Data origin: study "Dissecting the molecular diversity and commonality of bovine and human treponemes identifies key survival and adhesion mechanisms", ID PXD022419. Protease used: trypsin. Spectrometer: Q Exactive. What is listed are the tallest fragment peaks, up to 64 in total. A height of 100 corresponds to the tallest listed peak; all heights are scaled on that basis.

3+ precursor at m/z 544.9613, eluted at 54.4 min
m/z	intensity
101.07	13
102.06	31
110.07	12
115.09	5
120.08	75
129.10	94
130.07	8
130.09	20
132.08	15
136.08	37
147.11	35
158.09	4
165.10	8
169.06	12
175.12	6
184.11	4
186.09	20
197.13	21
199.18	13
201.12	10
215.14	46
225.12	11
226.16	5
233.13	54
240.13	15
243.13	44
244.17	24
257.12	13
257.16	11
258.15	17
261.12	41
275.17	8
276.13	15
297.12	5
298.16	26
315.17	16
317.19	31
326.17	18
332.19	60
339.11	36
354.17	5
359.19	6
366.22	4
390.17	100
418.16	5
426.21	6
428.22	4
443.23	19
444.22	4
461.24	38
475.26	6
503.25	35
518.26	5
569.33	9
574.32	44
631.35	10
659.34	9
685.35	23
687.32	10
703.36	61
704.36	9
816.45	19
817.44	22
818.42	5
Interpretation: WKPYEIIEIEGQK, probability 99%
Formula: C77H117N17O22; Calculated monoisotopic mass: 1631.8559 Da; Precursor mass error: +3.8 ppm; Intensity explained: 52%; Cleavages seen: 8 of 12; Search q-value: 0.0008; From protein: NAD nucleotidase (nadN, A0AAE6ISJ6); Measured neutral mass: 1631.862 Da; Residues the ladder does not order: W1-K2, P3-I6
Peak assignments:
* 147.11 = y1
* 275.17 = y2
* 332.19 = y3
* 461.24 = y4
* 574.32 = y5
* 703.36 = y6
* 816.45 = y7
* 158.09 = b2++
* 129.10 = y1-H2O
* 130.09 = y1-NH3
* 257.16 = y2-H2O
* 258.15 = y2-NH3
* 315.17 = y3-NH3
* 443.23 = y4-H2O
* 685.35 = y6-H2O
* 298.16 = b2-NH3
* 687.32 = b5-NH3
* 390.17 = internal PYE
* 428.22 = internal IEGQ
* 503.25 = internal PYEI
* 518.26 = internal KPYE
* 101.07 = Q immonium
* 102.06 = E immonium
* 136.08 = Y immonium